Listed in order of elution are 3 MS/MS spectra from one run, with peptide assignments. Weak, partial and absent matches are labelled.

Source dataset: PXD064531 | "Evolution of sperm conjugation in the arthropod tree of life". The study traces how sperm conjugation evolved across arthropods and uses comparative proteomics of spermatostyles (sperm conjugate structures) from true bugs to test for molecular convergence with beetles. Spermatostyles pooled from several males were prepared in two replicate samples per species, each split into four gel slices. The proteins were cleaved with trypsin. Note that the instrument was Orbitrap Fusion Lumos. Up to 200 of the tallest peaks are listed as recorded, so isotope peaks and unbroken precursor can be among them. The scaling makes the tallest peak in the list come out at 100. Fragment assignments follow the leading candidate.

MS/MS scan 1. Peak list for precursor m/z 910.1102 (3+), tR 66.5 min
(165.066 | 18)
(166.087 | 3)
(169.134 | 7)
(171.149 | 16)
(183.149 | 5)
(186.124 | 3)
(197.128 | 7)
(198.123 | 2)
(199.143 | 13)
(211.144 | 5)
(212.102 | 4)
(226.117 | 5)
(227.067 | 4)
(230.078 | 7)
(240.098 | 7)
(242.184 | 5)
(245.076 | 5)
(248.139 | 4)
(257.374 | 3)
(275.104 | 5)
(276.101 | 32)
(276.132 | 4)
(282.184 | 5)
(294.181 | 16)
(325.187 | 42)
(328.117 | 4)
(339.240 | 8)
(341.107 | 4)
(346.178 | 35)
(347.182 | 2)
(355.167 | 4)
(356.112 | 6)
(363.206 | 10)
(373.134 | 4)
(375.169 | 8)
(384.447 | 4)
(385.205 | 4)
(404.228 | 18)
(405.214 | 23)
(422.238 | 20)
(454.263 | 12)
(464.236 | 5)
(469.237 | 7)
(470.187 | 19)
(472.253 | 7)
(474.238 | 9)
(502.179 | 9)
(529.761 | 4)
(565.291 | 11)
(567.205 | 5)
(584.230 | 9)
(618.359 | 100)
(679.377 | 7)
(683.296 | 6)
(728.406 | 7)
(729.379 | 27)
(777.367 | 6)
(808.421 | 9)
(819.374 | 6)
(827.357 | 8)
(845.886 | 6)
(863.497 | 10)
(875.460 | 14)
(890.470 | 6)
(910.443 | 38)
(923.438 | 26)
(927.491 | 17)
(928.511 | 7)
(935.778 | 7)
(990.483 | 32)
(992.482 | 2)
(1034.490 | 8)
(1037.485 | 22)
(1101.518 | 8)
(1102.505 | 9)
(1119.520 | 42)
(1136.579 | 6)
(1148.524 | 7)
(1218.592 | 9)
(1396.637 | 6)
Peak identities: y2 294.181 | y3 422.238 | y5 618.359 | y7 875.460 | y8 990.483 | y9 1119.520 | y10 1218.592 | b2 199.143 | b3 346.178 | b4 474.238 | b8 927.491 | y3-H2O 404.228 | y3-NH3 405.214 | y9-H2O 1101.518 | y9-NH3 1102.505 | b8-CH4SO 863.497 | a2 171.149 | internal PV-CO 169.134 | internal PI-CO 183.149 | internal PV 197.128 | internal QP-CO 198.123 | internal PI 211.144 | internal QP 226.117 | internal ED-H2O 227.067 | internal DN 230.078 | internal IK 242.184 | internal ED 245.076 | internal QF-CO 248.139 | internal M[+15.9949]Q 276.101 | internal QF 276.132 | internal QPV 325.187 | internal PIK 339.240 | internal DEQ 373.134 | internal VM[+15.9949]Q 375.169 | internal PIKN[+0.9840] 454.263 | internal DEQP 470.187 | internal PVQF 472.253 | internal EDEQ 502.179 | internal PGAEDN 584.230 | b3 isotope 347.182
Interpretation: VVM[+15.9949]QPIKN[+0.9840]PGAEDNVEDEQPVQFK
Match confidence: 85%
Other candidates: another sequence or form (confidence 15%)
Calculated mass: 2727.3062 Da; Backbone bonds with an ion: 11 of 23; Neutral mass: 2727.309 Da

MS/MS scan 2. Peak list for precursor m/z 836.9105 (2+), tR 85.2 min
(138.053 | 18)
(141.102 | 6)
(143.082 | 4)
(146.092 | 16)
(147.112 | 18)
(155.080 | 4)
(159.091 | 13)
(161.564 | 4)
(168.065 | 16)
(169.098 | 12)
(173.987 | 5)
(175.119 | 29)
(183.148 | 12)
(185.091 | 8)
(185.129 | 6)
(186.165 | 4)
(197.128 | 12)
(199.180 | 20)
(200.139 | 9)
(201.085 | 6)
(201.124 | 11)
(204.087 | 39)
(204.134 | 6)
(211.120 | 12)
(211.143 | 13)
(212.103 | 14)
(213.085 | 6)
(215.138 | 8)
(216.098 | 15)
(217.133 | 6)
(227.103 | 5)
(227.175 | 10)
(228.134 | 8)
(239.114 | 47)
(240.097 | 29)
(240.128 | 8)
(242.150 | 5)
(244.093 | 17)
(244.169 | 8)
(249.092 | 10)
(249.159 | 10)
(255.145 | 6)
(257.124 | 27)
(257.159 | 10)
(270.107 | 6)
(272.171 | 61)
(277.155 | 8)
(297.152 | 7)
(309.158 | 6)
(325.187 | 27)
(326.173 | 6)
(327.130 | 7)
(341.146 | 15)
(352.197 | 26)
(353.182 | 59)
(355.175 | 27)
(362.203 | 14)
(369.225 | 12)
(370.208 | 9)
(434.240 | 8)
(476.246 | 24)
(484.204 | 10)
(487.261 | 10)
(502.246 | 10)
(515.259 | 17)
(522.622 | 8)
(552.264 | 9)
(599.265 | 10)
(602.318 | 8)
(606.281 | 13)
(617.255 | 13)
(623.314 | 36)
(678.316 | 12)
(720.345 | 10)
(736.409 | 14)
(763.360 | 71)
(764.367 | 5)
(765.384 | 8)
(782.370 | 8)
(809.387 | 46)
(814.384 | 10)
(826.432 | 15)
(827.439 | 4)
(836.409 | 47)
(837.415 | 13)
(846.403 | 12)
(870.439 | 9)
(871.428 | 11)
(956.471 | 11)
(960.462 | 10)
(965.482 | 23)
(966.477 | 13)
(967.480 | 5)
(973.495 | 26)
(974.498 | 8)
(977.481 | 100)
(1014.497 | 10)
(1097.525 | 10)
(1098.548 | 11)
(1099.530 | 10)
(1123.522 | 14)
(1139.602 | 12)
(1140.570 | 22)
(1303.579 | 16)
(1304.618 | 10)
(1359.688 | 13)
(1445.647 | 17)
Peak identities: y1 147.112 | y3 362.203 | y4 476.246 | y5 623.314 | y6 809.387 | y8 977.481 | b2 257.124 | b3 370.208 | y2-H2O 257.159 | y5-NH3 606.281 | y8-NH3 960.462 | y9-NH3 1123.522 | b2-H2O 239.114 | b2-NH3 240.097 | b3-H2O 352.197 | b3-NH3 353.182 | b4-H2O 515.259 | internal PAW 355.175 | internal PAWF 502.246 | imm(W) 159.091
Interpretation: QQIYYPAWFNSQK
Match confidence: 99%
Other candidates: nothing close
Calculated mass: 1671.8045 Da; Backbone bonds with an ion: 8 of 12; Neutral mass: 1671.806 Da

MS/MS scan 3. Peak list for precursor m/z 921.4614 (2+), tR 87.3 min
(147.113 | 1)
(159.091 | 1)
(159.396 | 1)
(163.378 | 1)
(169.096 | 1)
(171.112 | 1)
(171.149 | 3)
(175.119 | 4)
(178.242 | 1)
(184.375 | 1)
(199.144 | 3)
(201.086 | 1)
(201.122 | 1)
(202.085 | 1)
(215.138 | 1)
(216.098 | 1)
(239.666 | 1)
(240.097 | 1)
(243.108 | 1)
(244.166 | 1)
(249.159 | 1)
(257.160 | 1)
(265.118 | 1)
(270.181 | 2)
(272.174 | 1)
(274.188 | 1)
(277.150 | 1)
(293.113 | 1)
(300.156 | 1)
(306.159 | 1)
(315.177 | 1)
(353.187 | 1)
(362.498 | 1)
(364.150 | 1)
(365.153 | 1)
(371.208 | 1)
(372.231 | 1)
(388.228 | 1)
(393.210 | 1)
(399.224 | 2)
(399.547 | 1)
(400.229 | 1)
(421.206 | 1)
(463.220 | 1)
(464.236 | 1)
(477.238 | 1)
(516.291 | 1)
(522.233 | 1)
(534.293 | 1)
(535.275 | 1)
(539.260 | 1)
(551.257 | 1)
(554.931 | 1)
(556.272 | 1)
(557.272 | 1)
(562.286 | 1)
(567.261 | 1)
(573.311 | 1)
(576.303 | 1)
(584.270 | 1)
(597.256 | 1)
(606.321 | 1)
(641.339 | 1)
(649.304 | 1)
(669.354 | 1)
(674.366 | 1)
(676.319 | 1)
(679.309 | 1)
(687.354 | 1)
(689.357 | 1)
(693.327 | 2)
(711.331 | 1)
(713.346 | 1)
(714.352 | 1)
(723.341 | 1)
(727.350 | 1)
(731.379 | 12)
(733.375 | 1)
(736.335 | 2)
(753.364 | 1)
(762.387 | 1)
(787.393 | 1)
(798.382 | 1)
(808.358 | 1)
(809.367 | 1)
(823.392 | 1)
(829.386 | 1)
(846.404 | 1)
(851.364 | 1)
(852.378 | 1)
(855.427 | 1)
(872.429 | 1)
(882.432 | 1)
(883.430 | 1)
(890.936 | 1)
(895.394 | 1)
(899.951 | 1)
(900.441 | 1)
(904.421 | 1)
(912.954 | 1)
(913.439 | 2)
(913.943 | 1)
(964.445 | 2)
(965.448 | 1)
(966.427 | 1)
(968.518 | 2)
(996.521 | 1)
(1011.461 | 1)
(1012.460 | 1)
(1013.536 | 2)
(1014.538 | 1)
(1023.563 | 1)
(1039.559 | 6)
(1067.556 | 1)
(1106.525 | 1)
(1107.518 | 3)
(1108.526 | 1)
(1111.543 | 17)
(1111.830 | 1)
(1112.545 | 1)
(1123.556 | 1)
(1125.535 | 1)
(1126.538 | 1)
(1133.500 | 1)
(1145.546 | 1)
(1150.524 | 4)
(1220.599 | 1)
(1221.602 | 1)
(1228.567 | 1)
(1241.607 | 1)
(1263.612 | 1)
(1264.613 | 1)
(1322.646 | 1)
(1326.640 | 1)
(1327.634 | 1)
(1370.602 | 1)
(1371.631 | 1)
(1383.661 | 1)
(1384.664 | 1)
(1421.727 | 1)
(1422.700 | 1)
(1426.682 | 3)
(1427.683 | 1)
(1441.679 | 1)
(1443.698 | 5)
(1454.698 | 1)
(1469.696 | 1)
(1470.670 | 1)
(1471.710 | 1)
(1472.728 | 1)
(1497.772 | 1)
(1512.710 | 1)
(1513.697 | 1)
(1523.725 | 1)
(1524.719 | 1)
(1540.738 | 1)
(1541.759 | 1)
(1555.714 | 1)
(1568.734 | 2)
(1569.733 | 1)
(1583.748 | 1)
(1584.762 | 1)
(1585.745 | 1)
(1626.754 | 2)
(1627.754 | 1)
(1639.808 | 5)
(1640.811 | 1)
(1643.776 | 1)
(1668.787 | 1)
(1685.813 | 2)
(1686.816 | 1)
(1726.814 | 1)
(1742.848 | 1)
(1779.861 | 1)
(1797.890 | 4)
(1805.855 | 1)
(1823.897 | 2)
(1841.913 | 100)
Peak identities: no ion series assigned
Interpretation: none found
Neutral mass: 1840.908 Da